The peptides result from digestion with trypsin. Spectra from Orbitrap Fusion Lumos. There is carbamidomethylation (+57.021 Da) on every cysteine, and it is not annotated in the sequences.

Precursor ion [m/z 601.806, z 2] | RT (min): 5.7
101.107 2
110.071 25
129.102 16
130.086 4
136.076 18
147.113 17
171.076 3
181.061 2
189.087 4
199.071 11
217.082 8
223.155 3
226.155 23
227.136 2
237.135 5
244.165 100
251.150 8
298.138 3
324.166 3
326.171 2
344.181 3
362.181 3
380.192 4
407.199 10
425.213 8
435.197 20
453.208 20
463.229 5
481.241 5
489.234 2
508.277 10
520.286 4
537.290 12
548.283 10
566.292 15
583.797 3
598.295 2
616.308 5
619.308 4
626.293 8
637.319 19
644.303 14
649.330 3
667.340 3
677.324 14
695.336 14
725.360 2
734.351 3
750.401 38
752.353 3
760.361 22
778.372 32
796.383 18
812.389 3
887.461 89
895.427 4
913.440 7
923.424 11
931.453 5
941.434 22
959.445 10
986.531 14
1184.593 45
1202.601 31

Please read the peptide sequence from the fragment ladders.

Since the precursor at m/z 601.806 has charge 2+, its neutral mass is 1201.597 Da.

y series (read from the C-terminus; start 19.018, water plus a proton):
y1 147.113: +128.095 = K
y2 244.165: +97.052 = P
y4 508.277: +264.112 = a gap that fits T + Y (order open)
y5 637.319: +129.042 = E
y6 750.401: +113.082 = L/I
y7 887.461: +137.060 = H
y8 986.531: +99.070 = V
MH+ - last y ion: 216.07 = a gap that fits D + T, or E + S (order open)

From a start of one proton (1.007), the b ions read from the N-terminal end:
b2 217.082: +216.075 = a gap that fits D + T, or E + S (order open)
b4 453.208: +236.126 = a gap that fits H + V (order open)
b5 566.292: +113.084 = L/I
b6 695.336: +129.044 = E
b7 796.383: +101.047 = T
b8 959.445: +163.062 = Y
The gap from the last b ion to the whole peptide (MH+, less water) is 225.15, which corresponds to a gap that fits K + P (order open)

Putting the steps together: [216.075 Da]VHLETYPK. This is not a full sequence. Each L may be isoleucine.

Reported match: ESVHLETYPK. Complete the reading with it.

Gap 216.075 -> ES (216.075)
Total: 1201.598 Da calculated, 1201.597 Da from the precursor.

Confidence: 99%
What each peak is: 147.113 [y1 +K], 244.165 [y2 +P], 508.277 [y4 +TY], 637.319 [y5 +E], 750.401 [y6 +L], 887.461 [y7 +H], 986.531 [y8 +V], 537.290 [y9^2 +S], 217.082 [b2 +ES], 453.208 [b4 +VH], 566.292 [b5 +L], 695.336 [b6 +E], 796.383 [b7 +T], 959.445 [b8 +Y], 129.102 [y1-H2O], 130.086 [y1-NH3], 226.155 [y2-H2O], 227.136 [y2-NH3], 619.308 [y5-H2O], 199.071 [b2-H2O], 298.138 [b3-H2O], 435.197 [b4-H2O], 548.283 [b5-H2O], 677.324 [b6-H2O], 778.372 [b7-H2O], 941.434 [b8-H2O], 189.087 [a2], 425.213 [a4], 667.340 [a6], 931.453 [a8], 1202.601 [precursor], 223.155 [int. HL-CO], 237.135 [int. VH], 251.150 [int. HL], 324.166 [int. SVH], 326.171 [int. LET-H2O], 344.181 [int. LET], 362.181 [int. HLE-H2O], 380.192 [int. HLE], 481.241 [int. HLET], 101.107 [K immonium], 110.071 [H immonium], 136.076 [Y immonium]